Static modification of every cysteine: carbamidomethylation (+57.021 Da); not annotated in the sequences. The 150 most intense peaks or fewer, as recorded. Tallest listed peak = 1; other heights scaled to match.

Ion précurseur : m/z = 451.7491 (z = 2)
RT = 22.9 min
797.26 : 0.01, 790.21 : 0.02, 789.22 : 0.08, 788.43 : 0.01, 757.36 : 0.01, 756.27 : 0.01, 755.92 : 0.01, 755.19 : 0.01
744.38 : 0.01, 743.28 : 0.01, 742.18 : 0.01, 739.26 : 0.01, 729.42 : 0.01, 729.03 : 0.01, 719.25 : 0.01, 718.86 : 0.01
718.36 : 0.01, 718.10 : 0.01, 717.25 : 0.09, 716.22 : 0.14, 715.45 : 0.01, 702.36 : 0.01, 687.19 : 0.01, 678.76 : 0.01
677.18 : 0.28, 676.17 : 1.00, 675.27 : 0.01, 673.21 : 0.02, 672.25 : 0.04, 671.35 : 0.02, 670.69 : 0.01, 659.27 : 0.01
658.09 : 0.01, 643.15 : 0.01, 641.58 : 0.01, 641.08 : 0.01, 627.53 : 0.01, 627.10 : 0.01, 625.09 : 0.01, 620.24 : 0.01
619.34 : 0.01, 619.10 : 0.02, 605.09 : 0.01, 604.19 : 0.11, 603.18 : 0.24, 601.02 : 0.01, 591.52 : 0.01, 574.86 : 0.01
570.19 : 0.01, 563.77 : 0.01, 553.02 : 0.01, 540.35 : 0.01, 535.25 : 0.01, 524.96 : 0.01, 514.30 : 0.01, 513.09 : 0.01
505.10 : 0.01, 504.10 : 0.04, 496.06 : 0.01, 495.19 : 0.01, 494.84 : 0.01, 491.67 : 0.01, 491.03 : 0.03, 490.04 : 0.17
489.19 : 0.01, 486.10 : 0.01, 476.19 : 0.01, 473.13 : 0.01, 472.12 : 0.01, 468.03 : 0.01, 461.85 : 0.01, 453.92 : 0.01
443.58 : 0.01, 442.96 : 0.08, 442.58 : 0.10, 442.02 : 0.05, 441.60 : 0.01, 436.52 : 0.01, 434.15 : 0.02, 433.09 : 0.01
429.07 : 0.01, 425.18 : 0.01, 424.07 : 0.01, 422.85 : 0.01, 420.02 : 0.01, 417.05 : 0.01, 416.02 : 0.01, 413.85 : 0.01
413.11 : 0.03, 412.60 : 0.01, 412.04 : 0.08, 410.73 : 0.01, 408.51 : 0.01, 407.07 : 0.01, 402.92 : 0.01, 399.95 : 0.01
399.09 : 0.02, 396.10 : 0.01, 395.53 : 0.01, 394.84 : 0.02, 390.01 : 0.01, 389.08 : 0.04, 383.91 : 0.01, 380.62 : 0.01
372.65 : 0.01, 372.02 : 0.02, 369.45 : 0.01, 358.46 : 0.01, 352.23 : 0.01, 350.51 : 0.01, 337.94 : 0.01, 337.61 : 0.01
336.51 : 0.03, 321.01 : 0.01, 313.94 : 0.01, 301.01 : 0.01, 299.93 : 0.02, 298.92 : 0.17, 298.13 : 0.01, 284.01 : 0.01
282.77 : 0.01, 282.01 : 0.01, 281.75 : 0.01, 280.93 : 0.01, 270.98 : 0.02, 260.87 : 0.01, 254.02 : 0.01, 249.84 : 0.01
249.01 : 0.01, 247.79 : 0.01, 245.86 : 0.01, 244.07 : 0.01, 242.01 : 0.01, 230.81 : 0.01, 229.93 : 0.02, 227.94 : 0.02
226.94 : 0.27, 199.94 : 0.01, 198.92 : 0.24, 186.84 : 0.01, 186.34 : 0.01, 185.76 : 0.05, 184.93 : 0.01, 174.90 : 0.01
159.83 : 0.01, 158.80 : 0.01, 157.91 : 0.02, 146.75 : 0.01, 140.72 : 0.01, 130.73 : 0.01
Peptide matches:
* ILGDSGNVK (0.99)
Formula: C38H67N11O14
Calculated mass: 901.4869 Da
Share of listed intensity explained: 47%
Bonds covered: 3 of 8
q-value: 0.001
Measured neutral mass: 901.484 Da
Order taken from the database: G3-D4, S5-K9
Annotated peaks: 676.17 = y7; 677.18 = y7 M+1; 226.94 = b2; 198.92 = a2; 442.58 = precursor-H2O++; 789.22 = y8; 504.10 = y5; 399.09 = b4; 790.21 = y8 M+1; 505.10 = y5 M+1; 399.95 = b4 M+1

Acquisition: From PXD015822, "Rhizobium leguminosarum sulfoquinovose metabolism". Species: Rhizobium cf. leguminosarum. Experimental condition: material: whole cell lysate; treatment: sulfoquinovose. Cleaved with trypsin. Peptides were fragmented with CID and the spectra were recorded on LTQ Orbitrap Elite. The fragment scans are low resolution (about ±0.5 m/z).